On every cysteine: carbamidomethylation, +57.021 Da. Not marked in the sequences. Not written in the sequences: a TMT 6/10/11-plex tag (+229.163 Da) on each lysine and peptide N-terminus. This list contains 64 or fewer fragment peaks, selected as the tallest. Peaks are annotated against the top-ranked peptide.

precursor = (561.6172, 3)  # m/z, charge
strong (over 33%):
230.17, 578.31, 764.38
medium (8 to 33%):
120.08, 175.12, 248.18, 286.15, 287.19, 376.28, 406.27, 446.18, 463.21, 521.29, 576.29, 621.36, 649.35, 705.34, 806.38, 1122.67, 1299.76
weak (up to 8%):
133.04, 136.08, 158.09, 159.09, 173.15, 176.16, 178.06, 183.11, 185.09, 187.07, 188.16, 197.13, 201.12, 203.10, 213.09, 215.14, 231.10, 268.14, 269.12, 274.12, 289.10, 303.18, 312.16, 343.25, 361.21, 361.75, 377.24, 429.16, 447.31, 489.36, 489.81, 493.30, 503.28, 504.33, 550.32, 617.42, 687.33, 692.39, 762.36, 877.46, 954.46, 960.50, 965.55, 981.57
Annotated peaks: 175.12 [y1] | 303.18 [y2] | 463.21 [y3] | 576.29 [y4] | 705.34 [y5] | 806.38 [y6] | 287.19 [b1] | 521.29 [b3] | 578.31 [b4] | 649.35 [b5] | 764.38 [b6] | 877.46 [b7] | 158.09 [y1-NH3] | 286.15 [y2-NH3] | 446.18 [y3-NH3] | 687.33 [y5-H2O] | 503.28 [b3-H2O] | 960.50 [b8-H2O] | 406.27 [a2] | 493.30 [a3] | 550.32 [a4] | 621.36 [a5] | 187.07 [internal AD] | 197.13 [internal LT-H2O] | 203.10 [internal TE-CO] | 213.09 [internal TE-H2O] | 215.14 [internal LT] | 231.10 [internal TE] | 274.12 [internal IC] | 289.10 [internal CQ] | 120.08 [imm F] | 133.04 [imm C(cam)] | 230.17 [whole tag]
Proposed sequence: GFSGADLTEICQR
P(correct): 50%
Close rivals: GFSGADITEICQR (50%)
I/L variants: identical fragment masses.

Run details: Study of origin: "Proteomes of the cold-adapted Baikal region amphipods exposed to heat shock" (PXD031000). The sample: organism: Eulimnogammarus verrucosus; material: whole body; mixed conditions: heat shock (24.6 °C, 24 h), control 6 °C before and after exposition, pooled reference. Proteins were proteolysed with trypsin. Recorded on Q Exactive. Multiply charged fragments may be listed at their singly charged m/z, since the data were charge-deconvoluted.